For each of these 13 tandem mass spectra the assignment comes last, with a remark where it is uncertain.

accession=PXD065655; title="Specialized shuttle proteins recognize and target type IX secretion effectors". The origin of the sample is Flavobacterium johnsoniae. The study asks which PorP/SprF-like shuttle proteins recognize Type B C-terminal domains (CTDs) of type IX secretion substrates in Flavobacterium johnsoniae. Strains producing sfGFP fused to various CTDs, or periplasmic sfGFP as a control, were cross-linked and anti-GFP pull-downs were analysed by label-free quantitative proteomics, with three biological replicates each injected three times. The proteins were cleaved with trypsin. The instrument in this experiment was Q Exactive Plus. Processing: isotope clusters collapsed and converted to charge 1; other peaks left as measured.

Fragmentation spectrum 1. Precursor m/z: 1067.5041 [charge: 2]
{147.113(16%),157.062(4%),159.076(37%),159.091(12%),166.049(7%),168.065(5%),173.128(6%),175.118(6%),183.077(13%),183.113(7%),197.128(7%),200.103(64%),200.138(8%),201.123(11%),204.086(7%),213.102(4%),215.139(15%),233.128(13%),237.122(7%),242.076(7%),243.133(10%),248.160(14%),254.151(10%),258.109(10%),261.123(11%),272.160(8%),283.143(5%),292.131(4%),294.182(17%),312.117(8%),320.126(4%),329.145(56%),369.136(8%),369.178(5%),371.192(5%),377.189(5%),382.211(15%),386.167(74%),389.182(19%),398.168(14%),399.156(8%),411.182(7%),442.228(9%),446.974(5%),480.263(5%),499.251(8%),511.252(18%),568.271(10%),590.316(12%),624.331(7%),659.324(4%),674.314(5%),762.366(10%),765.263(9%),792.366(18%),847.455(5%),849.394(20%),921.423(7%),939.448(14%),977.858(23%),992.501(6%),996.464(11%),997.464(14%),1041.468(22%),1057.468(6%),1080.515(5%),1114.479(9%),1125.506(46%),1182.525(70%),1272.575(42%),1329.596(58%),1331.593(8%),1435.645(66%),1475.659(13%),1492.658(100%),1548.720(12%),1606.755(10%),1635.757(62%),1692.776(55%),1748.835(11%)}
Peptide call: AQEISIYFGEFSD[Carbamidomethyl]NDITK
Confidence: 65%
Alternative assignments: AQEISIYFGE[Carbamidomethyl]FSDNDITK 5%; none of these 30%
Fragment ions (first sequence): 147.113 y1; 173.128 internal IS-CO; 183.077 b2-NH3; 183.113 internal IS-H2O; 197.128 internal IT-H2O; 200.103 b2; 201.123 internal IS; 215.139 internal IT; 243.133 internal EI; 248.160 y2; 258.109 internal QE; 312.117 b3-NH3; 329.145 b3; 371.192 internal QEI; 442.228 b4; 511.252 b5-H2O; 590.316 y5; 624.331 b6-H2O; 762.366 y6; 849.394 y7; 996.464 y8; 1125.506 y9; 1182.525 y10; 1329.596 y11; 1492.658 y12; 1692.776 y14

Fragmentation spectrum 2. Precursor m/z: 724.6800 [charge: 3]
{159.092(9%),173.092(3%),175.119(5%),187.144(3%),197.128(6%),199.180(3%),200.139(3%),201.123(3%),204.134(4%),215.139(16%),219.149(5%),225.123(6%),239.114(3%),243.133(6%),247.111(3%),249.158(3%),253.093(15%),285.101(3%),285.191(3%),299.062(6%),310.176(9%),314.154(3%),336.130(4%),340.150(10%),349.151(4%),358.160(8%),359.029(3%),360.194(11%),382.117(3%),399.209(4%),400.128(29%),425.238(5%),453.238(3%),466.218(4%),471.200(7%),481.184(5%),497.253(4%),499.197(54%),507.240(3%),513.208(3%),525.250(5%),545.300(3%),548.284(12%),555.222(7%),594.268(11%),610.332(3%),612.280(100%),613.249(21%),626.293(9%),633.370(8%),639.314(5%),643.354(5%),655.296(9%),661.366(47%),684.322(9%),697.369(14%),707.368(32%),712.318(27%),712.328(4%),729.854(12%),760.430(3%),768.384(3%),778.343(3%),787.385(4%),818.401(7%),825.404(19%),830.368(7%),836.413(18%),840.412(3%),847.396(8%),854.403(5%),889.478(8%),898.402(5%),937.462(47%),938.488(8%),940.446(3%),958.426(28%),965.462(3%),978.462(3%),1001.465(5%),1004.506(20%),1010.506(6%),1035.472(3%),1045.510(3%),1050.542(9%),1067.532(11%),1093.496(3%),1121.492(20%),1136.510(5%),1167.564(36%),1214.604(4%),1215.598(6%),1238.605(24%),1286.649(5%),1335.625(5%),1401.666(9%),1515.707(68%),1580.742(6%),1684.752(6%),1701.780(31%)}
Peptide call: ELDLWGGYAYDESKD[Carbamidomethyl]VVR
Confidence: 70%
Alternative assignments: none of these 30%
Fragment ions: 159.092 imm(W); 175.119 y1; 215.139 a2; 225.123 b2-H2O; 243.133 b2; 340.150 b3-H2O; 349.151 internal GGYA; 358.160 b3; 453.238 b4-H2O; 545.300 y4; 639.314 b5-H2O; 729.854 y12++; 760.430 y6; 889.478 y7; 965.462 y16++; 1004.506 y8; 1167.564 y9; 1238.605 y10; 1401.666 y11; 1515.707 y13; 1684.752 y14-NH3; 1701.780 y14

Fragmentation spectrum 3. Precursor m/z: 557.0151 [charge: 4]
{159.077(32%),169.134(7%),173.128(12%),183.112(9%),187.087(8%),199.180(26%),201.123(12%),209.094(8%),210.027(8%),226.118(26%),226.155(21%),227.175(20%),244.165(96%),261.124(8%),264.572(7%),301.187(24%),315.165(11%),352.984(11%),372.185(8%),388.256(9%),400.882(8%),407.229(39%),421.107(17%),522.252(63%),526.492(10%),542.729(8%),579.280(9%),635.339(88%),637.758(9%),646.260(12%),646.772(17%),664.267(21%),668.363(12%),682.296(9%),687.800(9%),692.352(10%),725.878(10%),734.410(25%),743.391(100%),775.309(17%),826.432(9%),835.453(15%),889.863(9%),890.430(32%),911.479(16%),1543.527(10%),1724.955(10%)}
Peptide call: DKEGC[Carbamidomethyl]GQDSKE[Carbamidomethyl]VTVIDYPK
Confidence: 50%
Alternative assignments: DKEGC[Carbamidomethyl]GQDSK[Carbamidomethyl]EVTVIDYPK 15%; DKEGC[Carbamidomethyl]GQD[Carbamidomethyl]SKEVTVIDYPK 5%; none of these 30%
Fragment ions (first sequence): 173.128 internal VT-CO; 183.112 internal VT-H2O; 187.087 b3++; 201.123 internal VT; 226.118 b2-H2O; 226.155 y2-H2O; 244.165 y2; 261.124 internal YP; 315.165 internal KE[Carbamidomethyl]; 407.229 y3; 522.252 y4; 635.339 y5; 637.758 b11-NH3++; 646.260 b11++; 668.363 y11++; 725.878 y12++; 734.410 y6; 775.309 b7; 835.453 y7

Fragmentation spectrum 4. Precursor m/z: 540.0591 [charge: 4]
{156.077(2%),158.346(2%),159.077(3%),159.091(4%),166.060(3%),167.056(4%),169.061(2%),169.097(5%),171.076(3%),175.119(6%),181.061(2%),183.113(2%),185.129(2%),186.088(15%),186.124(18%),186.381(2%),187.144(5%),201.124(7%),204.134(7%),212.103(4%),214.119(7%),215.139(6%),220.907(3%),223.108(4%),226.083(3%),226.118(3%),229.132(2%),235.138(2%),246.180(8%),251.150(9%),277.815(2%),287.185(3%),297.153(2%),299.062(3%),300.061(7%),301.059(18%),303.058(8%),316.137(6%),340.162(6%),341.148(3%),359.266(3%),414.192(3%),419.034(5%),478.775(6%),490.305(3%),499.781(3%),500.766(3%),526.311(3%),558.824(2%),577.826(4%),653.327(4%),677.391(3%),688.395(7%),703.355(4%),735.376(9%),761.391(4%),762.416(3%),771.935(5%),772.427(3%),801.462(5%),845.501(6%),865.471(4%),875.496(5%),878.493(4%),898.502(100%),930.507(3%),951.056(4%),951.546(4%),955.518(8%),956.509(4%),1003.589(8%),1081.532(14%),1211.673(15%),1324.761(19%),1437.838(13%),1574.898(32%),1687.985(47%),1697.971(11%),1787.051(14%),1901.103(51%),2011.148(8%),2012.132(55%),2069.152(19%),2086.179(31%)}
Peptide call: AGQNVLHILAGK[Carbamidomethyl]PNQAEIVK
Confidence: 45%
Alternative assignments: AGQNVLHILAGKPNQAE[Carbamidomethyl]IVK 25%; none of these 30%
Fragment ions (first sequence): 185.129 internal LA; 186.088 internal GQ; 186.124 internal NV-CO; 212.103 internal PN; 214.119 internal NV; 229.132 a3; 246.180 y2; 251.150 internal LH; 340.162 internal PNQ; 359.266 y3; 653.327 internal PNQAEI; 703.355 b7-NH3; 801.462 y7; 898.502 y8; 951.056 y17++; 956.509 b18++; 1211.673 y11; 1324.761 y12; 1437.838 y13; 1574.898 y14; 1687.985 y15; 1787.051 y16; 1901.103 y17; 2012.132 y18-NH3; 2069.152 y19-NH3; 2086.179 y19

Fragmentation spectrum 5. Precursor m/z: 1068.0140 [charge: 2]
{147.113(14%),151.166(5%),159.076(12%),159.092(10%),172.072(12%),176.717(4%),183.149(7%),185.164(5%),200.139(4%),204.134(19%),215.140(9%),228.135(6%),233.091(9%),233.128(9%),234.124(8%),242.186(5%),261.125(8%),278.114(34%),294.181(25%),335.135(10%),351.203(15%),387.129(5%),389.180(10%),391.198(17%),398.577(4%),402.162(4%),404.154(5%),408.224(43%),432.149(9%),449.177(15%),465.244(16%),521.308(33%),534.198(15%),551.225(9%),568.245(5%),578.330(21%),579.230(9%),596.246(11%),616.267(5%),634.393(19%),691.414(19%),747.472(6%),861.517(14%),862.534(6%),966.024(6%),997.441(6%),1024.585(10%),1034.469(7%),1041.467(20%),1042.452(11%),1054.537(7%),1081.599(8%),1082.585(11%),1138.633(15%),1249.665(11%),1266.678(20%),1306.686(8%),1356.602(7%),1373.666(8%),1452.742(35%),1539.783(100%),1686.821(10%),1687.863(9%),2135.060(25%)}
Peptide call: YNGNFSE[Carbamidomethyl]QNYNLLLNFK
Confidence: 90%
Fragment ions: 147.113 y1; 172.072 internal NG; 200.139 internal NL-CO; 228.135 internal NL; 278.114 b2; 294.181 y2; 335.135 b3; 391.198 y3-NH3; 402.162 internal SE[Carbamidomethyl]Q; 408.224 y3; 432.149 b4-NH3; 449.177 b4; 521.308 y4; 596.246 b5; 634.393 y5; 747.472 y6; 861.517 y7; 1024.585 y8; 1138.633 y9; 1249.665 y10-NH3; 1266.678 y10; 1452.742 y11; 1539.783 y12

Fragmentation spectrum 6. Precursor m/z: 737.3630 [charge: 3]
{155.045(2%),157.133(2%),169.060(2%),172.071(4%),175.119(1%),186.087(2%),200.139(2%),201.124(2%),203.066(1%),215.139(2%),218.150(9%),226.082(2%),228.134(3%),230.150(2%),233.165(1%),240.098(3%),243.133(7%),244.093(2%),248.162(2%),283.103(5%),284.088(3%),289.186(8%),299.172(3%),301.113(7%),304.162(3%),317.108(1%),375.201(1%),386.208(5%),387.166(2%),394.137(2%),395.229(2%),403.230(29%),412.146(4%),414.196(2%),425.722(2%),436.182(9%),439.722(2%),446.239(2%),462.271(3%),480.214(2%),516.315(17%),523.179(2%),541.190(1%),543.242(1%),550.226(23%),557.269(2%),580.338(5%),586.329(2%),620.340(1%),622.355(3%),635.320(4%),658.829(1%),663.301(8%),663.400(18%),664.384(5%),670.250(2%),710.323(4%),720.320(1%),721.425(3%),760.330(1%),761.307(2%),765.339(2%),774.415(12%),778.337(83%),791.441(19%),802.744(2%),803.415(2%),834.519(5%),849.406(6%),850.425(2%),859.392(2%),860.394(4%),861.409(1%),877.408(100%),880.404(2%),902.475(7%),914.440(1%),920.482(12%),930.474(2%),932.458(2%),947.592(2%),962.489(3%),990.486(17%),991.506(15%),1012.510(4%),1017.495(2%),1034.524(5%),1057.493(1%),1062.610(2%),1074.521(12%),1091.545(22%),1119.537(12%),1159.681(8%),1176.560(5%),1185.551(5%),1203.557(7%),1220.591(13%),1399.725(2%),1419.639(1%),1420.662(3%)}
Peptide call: not identified

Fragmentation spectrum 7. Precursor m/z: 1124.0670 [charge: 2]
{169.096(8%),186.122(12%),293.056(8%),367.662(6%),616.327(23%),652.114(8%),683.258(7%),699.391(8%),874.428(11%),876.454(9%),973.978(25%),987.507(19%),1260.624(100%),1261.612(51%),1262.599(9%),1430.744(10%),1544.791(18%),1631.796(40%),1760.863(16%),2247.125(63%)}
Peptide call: [Carbamidomethyl]-TTVKESNGLPEGTYYYIVR
Confidence: 30%
Alternative assignments: TTVK[Carbamidomethyl]ESNGLPEGTYYYIVR 5%; none of these 65%
Fragment ions (first sequence): 616.327 b5; 874.428 b8; 876.454 y6; 987.507 b9; 1260.624 y10; 1430.744 y12; 1544.791 y13; 1631.796 y14; 1760.863 y15; 2247.125 parent

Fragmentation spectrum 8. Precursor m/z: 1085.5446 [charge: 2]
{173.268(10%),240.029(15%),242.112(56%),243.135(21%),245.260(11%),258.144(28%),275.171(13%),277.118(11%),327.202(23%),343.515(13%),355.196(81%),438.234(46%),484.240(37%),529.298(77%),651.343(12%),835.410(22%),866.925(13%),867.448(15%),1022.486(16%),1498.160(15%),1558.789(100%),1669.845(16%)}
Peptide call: [Formyl]-NVLEQPYKDQYLNVYQK
Confidence: 40%
Alternative assignments: none of these 60%
Fragment ions: 242.112 b2; 243.135 internal LE; 258.144 y2-NH3; 275.171 y2; 327.202 a3; 355.196 b3; 438.234 y3; 484.240 b4; 651.343 y5; 835.410 y13-NH3++; 866.925 b14++; 1558.789 y12

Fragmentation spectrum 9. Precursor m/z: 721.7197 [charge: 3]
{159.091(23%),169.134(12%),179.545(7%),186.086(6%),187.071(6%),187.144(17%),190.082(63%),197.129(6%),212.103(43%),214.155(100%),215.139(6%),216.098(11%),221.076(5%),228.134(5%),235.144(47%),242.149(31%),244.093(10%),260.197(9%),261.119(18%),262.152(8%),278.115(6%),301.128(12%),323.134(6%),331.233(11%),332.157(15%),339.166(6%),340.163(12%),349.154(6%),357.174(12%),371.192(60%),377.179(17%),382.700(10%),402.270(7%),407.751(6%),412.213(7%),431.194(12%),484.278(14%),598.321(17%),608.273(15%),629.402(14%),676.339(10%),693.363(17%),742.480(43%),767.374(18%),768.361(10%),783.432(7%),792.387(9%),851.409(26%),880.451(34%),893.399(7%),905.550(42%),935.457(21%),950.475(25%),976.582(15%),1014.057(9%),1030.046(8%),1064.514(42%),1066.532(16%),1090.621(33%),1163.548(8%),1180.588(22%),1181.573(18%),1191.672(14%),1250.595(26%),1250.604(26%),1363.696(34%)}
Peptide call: [Carbamidomethyl]-AIEINPNYTNAYLNLAALK
Confidence: 70%
Alternative assignments: none of these 30%
Fragment ions: 214.155 a2; 242.149 b2; 260.197 y2; 331.233 y3; 339.166 internal EIN-H2O; 357.174 internal EIN; 371.192 b3; 402.270 y4; 484.278 b4; 598.321 b5; 629.402 y6; 742.480 y7; 792.387 b7-NH3; 905.550 y8; 976.582 y9; 1090.621 y10; 1191.672 y11

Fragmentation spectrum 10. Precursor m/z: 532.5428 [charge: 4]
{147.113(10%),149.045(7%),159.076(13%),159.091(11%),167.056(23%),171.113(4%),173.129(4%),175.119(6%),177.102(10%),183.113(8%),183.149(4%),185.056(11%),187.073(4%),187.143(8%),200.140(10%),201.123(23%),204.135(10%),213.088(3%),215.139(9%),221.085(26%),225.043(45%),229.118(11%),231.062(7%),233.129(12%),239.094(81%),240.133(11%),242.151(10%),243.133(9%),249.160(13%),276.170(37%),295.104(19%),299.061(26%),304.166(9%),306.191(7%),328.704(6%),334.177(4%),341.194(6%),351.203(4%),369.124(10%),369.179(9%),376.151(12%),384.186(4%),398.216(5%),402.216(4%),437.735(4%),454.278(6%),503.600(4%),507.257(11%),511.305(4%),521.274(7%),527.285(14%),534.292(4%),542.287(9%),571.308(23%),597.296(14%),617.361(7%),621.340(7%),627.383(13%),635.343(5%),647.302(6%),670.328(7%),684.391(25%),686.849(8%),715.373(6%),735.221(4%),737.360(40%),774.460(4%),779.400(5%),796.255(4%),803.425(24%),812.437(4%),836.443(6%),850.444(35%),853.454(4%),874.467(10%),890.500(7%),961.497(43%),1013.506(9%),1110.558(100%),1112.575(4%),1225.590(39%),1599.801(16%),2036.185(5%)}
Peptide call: IQKPIFYYLSAGEGD[Carbamidomethyl]IKK
Confidence: 30%
Alternative assignments: IQKPIFYYLSAGEGDIK[Carbamidomethyl]K 5%; none of these 65%
Fragment ions (first sequence): 147.113 y1; 242.151 b2; 402.216 y7++; 437.735 y8++; 527.285 b8++; 617.361 y5; 803.425 y7; 874.467 y8; 890.500 b7; 961.497 y9

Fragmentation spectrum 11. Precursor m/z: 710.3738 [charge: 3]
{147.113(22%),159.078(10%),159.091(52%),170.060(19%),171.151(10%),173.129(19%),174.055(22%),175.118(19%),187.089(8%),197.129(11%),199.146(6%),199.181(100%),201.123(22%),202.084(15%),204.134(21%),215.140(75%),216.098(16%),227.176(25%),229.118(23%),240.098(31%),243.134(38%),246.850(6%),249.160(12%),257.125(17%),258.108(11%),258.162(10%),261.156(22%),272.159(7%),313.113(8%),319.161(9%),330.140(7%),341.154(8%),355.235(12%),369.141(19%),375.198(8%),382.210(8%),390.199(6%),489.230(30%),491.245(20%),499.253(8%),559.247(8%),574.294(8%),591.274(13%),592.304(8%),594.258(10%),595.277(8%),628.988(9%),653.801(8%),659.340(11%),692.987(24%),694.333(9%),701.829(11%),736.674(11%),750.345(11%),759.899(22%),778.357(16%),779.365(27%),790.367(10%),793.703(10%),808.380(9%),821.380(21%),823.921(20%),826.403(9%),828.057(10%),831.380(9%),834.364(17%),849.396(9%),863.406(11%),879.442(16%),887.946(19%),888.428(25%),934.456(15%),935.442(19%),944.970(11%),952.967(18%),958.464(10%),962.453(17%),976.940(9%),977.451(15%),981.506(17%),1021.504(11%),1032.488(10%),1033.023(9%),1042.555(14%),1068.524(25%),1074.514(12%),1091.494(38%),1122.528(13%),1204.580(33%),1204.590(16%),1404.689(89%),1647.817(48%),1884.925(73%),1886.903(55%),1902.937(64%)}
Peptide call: IIQQEISLIEKENSENGK[Carbamidomethyl]
Confidence: 40%
Alternative assignments: IIQQEISLIEKENSE[Carbamidomethyl]NGK 15%; none of these 45%
Fragment ions (first sequence): 199.181 a2; 204.134 y1; 227.176 b2; 261.156 y2; 355.235 b3; 375.198 y3; 499.253 internal IQQE; 591.274 y5; 659.340 y11++; 694.333 y12-NH3++; 823.921 y14++; 834.364 y7; 879.442 y15-NH3++; 887.946 y15++; 962.453 y8; 1091.494 y9; 1204.580 y10; 1404.689 y12; 1884.925 y16-H2O; 1902.937 y16

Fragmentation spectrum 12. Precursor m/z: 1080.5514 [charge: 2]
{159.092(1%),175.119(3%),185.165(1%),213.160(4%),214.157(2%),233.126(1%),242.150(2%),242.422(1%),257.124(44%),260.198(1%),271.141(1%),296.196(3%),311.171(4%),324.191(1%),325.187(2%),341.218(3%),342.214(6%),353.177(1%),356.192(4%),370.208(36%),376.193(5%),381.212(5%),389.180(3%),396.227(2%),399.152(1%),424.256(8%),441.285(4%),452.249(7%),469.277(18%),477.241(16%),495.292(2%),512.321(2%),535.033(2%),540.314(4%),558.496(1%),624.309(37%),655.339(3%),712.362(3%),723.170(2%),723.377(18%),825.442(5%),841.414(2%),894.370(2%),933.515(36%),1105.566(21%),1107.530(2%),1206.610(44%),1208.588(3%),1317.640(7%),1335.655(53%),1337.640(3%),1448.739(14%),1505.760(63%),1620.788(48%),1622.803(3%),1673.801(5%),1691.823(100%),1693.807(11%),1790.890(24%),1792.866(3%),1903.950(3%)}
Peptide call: GAQLVADGLETD[Carbamidomethyl]PIVFTSNR
Confidence: 90%
Fragment ions: 175.119 y1; 185.165 internal LV-CO; 213.160 internal LV; 242.150 internal QL; 257.124 b3; 341.218 internal QLV; 342.214 a4; 370.208 b4; 376.193 y3; 441.285 a5; 452.249 b5-NH3; 469.277 b5; 477.241 y4; 512.321 a6; 540.314 b6; 624.309 y5; 655.339 b7; 712.362 b8; 723.377 y6; 825.442 b9; 933.515 y8; 1105.566 y9; 1206.610 y10; 1317.640 y11-H2O; 1335.655 y11; 1448.739 y12; 1505.760 y13; 1620.788 y14; 1673.801 y15-H2O; 1691.823 y15; 1790.890 y16

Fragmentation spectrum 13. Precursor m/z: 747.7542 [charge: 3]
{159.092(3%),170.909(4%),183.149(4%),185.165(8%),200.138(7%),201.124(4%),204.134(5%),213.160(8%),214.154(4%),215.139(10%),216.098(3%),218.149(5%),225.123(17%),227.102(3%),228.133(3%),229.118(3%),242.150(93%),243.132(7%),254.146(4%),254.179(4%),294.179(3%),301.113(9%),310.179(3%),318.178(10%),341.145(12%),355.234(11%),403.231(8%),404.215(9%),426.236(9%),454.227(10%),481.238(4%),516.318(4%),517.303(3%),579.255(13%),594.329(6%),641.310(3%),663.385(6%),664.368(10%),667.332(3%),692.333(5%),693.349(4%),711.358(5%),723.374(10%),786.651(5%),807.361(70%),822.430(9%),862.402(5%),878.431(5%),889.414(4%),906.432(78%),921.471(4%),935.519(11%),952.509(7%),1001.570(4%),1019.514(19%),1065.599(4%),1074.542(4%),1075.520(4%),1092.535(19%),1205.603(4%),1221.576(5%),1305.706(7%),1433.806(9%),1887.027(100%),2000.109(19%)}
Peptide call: no confident match